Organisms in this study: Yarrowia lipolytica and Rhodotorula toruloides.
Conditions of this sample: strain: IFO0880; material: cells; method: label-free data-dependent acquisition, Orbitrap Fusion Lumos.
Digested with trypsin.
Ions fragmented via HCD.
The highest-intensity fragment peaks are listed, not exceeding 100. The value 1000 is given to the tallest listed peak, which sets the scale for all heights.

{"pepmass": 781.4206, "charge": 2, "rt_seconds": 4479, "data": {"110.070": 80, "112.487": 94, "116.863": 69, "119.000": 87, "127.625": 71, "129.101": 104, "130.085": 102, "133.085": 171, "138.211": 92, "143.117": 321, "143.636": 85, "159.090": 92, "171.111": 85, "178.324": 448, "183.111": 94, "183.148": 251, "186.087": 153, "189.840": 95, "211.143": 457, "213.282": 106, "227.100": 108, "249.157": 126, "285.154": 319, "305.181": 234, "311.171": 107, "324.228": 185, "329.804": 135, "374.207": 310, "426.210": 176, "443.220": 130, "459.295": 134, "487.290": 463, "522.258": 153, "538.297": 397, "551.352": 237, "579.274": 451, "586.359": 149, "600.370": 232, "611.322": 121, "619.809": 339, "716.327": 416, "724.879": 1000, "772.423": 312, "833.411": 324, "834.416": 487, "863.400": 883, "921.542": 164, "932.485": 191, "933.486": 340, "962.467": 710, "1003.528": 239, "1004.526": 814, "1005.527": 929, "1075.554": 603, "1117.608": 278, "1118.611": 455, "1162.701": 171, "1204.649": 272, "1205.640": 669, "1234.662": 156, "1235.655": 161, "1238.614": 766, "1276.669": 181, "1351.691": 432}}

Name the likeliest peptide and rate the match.
1. LPIYLVFHGGSGSSK 99%

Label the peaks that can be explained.
y6 at 522.258, y7 at 579.274, y8 at 716.327, y9 at 863.400, y10 at 962.467, y11 at 1075.554, y12 at 1238.614, y12(2+) at 619.809, y13 at 1351.691, y14(2+) at 724.879, b2 at 211.143, b3 at 324.228, b4 at 487.290, b5 at 600.370, y1-18 at 129.101, y1-17 at 130.085, a2 at 183.148, a4 at 459.295, precursor-18(2+) at 772.423, internal PIY at 374.207, internal PIYLV at 586.359, H immonium at 110.070

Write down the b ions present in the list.
b2, b3, b4 and b5.

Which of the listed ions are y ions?
y6, y7, y8, y9, y10, y11, y12, y13 and y14.